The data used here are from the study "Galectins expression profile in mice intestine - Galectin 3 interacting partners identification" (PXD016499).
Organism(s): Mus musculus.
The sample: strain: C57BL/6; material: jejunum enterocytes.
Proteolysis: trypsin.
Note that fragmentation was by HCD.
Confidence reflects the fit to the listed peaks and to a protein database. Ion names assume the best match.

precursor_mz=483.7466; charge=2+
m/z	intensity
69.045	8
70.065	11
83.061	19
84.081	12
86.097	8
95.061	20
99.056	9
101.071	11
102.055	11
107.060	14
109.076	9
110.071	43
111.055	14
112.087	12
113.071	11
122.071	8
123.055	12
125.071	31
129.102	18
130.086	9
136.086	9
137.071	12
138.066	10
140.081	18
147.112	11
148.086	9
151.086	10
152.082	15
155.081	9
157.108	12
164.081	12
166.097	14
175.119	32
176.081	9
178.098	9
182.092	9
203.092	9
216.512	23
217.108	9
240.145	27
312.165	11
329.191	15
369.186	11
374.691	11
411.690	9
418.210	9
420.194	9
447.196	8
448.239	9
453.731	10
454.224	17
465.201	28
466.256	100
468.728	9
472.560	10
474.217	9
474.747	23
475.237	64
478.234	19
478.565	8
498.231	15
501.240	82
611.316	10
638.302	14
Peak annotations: 175.119 y1, 466.256 y4, 329.191 b3, 501.240 b5, 638.302 b6, 157.108 y1-H2O, 448.239 y4-H2O, 240.145 b2-H2O, 312.165 b3-NH3, 369.186 b4-NH3, 474.747 precursor-H2O++, 475.237 precursor-NH3++, 155.081 internal PG, 70.065 imm P, 110.071 imm H, 112.087 imm R-NH3
Possible sequences:
1) RTAGDHPGR | 0.95
Elemental formula: C38H63N17O13
Calculated monoisotopic mass: 965.4791 Da
Error: -0.5 ppm
Intensity explained: 44%
From protein: Glutamine--fructose-6-phosphate aminotransferase [isomerizing] 1 (Gfpt1, P47856)
Species: Mus musculus
Neutral mass: 965.479 Da
Residues whose order the peaks leave open: R1-A3, G4-D5, P7-G8